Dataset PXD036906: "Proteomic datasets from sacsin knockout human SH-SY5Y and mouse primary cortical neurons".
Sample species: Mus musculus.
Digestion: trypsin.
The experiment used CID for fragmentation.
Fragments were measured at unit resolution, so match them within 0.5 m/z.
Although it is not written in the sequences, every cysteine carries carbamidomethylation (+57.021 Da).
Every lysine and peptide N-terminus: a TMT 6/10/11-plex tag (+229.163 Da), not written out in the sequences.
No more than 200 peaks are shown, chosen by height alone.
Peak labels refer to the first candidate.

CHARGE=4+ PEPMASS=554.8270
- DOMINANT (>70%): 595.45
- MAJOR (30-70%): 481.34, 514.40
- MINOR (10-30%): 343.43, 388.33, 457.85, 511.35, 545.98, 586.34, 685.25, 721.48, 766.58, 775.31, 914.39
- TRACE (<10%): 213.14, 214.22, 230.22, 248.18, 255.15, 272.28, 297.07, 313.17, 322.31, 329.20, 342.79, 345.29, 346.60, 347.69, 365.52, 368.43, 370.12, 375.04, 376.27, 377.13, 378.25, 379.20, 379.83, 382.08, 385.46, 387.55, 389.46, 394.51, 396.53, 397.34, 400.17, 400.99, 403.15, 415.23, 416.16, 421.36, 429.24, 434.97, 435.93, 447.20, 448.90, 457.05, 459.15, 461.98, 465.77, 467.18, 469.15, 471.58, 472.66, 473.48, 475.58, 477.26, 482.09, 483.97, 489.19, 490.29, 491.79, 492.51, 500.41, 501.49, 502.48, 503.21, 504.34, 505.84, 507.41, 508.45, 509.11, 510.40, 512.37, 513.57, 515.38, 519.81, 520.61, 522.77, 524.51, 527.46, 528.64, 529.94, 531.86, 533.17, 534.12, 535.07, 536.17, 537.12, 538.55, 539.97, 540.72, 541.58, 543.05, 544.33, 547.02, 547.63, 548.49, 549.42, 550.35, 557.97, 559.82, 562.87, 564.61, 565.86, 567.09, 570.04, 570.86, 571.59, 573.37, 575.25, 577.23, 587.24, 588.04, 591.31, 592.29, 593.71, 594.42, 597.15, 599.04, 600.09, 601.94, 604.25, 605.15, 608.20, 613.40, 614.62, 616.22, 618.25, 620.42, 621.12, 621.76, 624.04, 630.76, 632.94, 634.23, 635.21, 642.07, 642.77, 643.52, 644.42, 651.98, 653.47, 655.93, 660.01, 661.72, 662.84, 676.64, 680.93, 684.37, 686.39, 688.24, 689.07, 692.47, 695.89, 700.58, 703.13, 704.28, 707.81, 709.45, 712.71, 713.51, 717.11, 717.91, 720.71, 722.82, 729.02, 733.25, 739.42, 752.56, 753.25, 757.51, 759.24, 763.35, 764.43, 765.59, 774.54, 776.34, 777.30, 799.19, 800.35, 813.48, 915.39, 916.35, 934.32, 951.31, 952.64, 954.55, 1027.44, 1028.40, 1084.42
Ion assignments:
- y1, 376.27
- y1 isotope, 377.13
- y5 2+, 388.33
- y8 3+, 434.97
- b6 2+, 457.85
- y2, 504.34
- y10 3+, 511.35
- b7 2+, 514.40
- b3, 586.34
- b3 isotope, 587.24
- y7 2+, 595.45
- y8 2+, 651.98
- b4, 685.25
- b4 isotope, 686.39
- y9 2+, 709.45
- b9 2+, 721.48
- y10 2+, 766.58
- y5, 775.31
- y5 isotope, 776.34
- b6, 914.39
- b6 isotope, 915.39
Candidates, best first:
#1 DQLVNDIGKPSSQK: 0.99
Modified residues: only the fixed ones; Monoisotopic mass: 2215.2781 Da; Mass error: +0.4 ppm